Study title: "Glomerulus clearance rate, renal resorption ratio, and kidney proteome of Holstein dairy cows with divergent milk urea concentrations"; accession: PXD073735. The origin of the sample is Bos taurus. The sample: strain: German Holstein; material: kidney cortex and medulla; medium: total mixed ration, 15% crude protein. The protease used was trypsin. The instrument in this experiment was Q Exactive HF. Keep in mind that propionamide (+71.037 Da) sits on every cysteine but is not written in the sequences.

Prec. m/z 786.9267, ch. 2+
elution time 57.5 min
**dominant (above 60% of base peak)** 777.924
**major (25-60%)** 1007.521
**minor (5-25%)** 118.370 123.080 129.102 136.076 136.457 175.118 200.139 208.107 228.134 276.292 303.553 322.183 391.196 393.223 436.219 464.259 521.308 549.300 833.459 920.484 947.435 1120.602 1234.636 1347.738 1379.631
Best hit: QPINISSQQLAAFR - 0.99
Mods: none; Formula: C69H113N21O21; Mass error: -2.0 ppm; Bonds covered: 10 of 13; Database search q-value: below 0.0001; Protein match: Carbonic anhydrase (CA13, G3MX64); Protein positions: 215-228; Taxon: Bos taurus; Residues the ladder does not order: Q1-P2, Q8-L10
Matched peaks:
175.118 → y1
322.183 → y2
393.223 → y3
464.259 → y4
833.459 → y7
920.484 → y8
1007.521 → y9
1120.602 → y10
1234.636 → y11
1347.738 → y12
208.107 → b2-H2O
436.219 → b4-NH3
549.300 → b5-NH3
777.924 → p-H2O++
200.139 → int. IN-CO
228.134 → int. IN